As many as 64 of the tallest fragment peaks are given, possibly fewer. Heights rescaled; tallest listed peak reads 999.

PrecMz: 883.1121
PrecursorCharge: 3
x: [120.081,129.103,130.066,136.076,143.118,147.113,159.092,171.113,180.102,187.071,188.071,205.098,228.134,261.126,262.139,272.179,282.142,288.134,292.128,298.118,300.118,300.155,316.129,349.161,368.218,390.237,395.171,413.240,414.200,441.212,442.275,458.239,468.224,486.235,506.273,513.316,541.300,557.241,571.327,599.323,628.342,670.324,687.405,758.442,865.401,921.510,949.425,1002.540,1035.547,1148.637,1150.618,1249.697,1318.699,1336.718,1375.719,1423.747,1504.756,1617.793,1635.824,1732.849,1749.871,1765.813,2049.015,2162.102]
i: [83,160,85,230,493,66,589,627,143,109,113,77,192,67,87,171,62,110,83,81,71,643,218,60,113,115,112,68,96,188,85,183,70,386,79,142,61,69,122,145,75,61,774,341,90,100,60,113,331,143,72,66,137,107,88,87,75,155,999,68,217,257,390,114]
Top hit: GLEWIGEINPDSSTINYAPSLKDK [almost certain, 99%]
Formula: C118H183N29O40; Calculated monoisotopic mass: 2646.3177 Da; Cleavages seen: 17 of 23; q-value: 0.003; Measured neutral mass: 2646.314 Da; Residues whose order the peaks leave open: G1-L2, G6-I8, P10-D11, P19-L21
Annotated peaks: 1635.824 = y(15); 687.405 = y(6); 300.155 = b(3); 171.113 = b(2); 159.092 = Imm-W; 143.118 = a(2); 2049.015 = y(19); 486.235 = b(4); 758.442 = y(7); 1035.547 = y(9); 136.076 = Imm-Y; 316.129 = internal EW; 1749.871 = y(16); 228.134 = internal IN; 458.239 = a(4); 129.103 = y(1)-H2O; 1617.793 = y(15)-H2O; 599.323 = b(5); 1148.637 = y(10); 1318.699 = y(12)-H2O; 571.327 = a(5); 390.237 = y(3); 2162.102 = y(20); 288.134 = internal EW-CO; 187.071 = internal GE; 1336.718 = y(12); 921.510 = y(8); 414.200 = internal GEIN; 1423.747 = y(13); 262.139 = y(2); 298.118 = internal EW-H2O; 300.118 = internal PDS; 468.224 = b(4)-H2O; 413.240 = internal IGEI; 1732.849 = y(16)-NH3; 1249.697 = y(11); 147.113 = y(1); 282.142 = b(3)-H2O; 541.300 = internal PSLKD

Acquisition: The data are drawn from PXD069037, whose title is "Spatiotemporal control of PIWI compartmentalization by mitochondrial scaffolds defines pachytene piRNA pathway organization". The analysed material came from Mus musculus. Sample conditions: material: testis; genotype: wild type; time: adult; extract: immunoprecipitate. The digestion used trypsin. The instrument used was Q Exactive. The software merged each recognised isotope cluster into one peak at charge 1.